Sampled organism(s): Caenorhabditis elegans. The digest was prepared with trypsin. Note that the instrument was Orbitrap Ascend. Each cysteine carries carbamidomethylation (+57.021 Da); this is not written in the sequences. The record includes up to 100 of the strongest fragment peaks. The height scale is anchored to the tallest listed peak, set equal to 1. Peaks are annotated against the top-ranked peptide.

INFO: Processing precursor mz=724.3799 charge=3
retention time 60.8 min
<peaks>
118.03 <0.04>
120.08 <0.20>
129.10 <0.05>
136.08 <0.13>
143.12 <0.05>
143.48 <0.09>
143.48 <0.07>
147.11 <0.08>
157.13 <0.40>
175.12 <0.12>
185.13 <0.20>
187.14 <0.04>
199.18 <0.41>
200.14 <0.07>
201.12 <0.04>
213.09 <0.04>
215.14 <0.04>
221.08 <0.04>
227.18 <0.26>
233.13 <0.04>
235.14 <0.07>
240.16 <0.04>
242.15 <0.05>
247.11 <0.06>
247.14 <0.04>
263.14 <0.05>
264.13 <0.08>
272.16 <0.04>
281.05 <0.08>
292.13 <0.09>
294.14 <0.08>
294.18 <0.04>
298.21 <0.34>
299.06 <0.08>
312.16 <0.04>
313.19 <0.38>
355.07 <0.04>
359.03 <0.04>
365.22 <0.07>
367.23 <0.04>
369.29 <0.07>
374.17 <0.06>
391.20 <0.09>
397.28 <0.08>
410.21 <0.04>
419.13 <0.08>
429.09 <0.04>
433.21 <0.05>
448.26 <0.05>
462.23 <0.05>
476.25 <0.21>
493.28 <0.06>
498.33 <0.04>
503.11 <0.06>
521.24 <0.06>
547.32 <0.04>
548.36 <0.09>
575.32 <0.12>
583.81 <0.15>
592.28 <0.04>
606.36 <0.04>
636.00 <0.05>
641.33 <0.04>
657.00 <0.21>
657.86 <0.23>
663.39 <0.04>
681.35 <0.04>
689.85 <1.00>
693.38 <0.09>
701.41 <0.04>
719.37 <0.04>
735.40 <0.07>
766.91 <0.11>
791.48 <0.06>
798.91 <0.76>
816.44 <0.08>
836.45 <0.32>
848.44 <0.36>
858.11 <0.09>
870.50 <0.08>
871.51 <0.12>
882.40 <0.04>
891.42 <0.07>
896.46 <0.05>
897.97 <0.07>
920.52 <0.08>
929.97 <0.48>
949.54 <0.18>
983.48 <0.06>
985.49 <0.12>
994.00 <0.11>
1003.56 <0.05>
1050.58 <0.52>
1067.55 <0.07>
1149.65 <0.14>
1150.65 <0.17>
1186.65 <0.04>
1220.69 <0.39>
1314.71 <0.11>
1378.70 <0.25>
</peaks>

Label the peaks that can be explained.
175.12 (y(1)+ +R); 548.36 (y(4)+ +FLL); 791.48 (y(6)+ +KD); 920.52 (y(7)+ +E); 1067.55 (y(8)+ +M[+15.9949]); 583.81 (y(9)++ +V); 641.33 (y(10)++ +D); 1378.70 (y(11)+ +P); 689.85 (y(11)++); 798.91 (y(13)++ +FA); 848.44 (y(14)++ +V); 929.97 (y(15)++ +Y); 994.00 (y(16)++ +Q); 185.13 (b(2)+ +AI); 313.19 (b(3)+ +Q); 476.25 (b(4)+ +Y); 575.32 (b(5)+ +V); 1003.56 (y(8)-CH4SO+); 1314.71 (y(11)-CH4SO+); 657.86 (y(11)-CH4SO++); 766.91 (y(13)-CH4SO++); 816.44 (y(14)-CH4SO++); 897.97 (y(15)-CH4SO++); 985.49 (y(16)-NH3++); 157.13 (a(2)+); 448.26 (a(4)+); 547.32 (a(5)+); 199.18 (int(LL-CO)); 213.09 (int(PD)); 227.18 (int(LL)); 235.14 (int(YV-CO)); 242.15 (int(IQ)); 247.14 (int(VF)); 263.14 (int(YV)); 264.13 (int(QY-CO)); 292.13 (int(QY)); 312.16 (int(PDV)); 391.20 (int(QYV)); 410.21 (int(YVF)); 120.08 (immonium F); 136.08 (immonium Y)

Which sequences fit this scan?
* AIQYVFAPDVM[+15.9949]EKDFLLR (almost certain, 99%)